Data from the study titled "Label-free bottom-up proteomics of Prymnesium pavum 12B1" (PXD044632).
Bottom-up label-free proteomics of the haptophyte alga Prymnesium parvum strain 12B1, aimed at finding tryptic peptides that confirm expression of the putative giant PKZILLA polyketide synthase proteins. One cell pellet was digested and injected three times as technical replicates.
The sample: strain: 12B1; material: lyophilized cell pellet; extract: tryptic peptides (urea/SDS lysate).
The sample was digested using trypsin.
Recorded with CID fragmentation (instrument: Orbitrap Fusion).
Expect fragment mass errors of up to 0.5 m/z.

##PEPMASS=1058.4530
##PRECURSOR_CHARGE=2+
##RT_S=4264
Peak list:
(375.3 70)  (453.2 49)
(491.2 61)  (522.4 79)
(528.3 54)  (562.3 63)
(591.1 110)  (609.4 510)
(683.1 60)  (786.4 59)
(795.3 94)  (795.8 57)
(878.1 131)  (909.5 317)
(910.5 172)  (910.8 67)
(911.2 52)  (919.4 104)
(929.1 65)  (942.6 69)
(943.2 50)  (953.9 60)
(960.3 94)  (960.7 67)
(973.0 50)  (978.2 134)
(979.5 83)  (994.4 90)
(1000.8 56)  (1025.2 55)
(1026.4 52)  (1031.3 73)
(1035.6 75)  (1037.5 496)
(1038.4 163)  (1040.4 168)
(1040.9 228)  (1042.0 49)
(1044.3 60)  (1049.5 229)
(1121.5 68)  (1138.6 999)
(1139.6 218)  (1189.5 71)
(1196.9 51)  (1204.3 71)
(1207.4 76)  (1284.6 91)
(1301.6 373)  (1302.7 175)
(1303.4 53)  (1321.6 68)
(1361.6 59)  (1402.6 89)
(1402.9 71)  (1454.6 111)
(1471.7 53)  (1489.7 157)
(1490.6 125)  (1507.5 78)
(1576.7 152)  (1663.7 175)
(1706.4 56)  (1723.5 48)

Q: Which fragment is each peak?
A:
375.3 y3 +SLR
522.4 y4 +F
609.4 y5 +S
795.3 y7 +GE
909.5 y8 +N
1037.5 y9 +Q
1138.6 y10 +T
1301.6 y11 +Y
1402.6 y12 +T
1489.7 y13 +S
1576.7 y14 +S
1663.7 y15 +S
919.4 y17^2 +SS
453.2 b4
978.2 b9
1207.4 b11 +TQ
1321.6 b12 +N
1507.5 b14 +GE
1121.5 y10-NH3
1284.6 y11-NH3
1471.7 y13-H2O
960.3 b9-H2O
1189.5 b11-H2O
1303.4 b12-H2O
1361.6 b13-NH3
1049.5 precursor-H2O^2
910.5 y8+i
1038.4 y9+i
1139.6 y10+i
1302.7 y11+i
1490.6 y13+i

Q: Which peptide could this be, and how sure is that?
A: YDSSSSSTYTQNGESFSLR (prob. 99%)

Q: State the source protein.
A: Peptidase A1 domain-containing protein (AB1Y20_022885, A0AB34JC65), residues 104 to 122.

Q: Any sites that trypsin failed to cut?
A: No site was missed.

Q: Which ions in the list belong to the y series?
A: y3, y4, y5, y7, y8, y9, y10, y11, y12, y13, y14, y15 and y17.

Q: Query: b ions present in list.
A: b4, b9, b11, b12 and b14.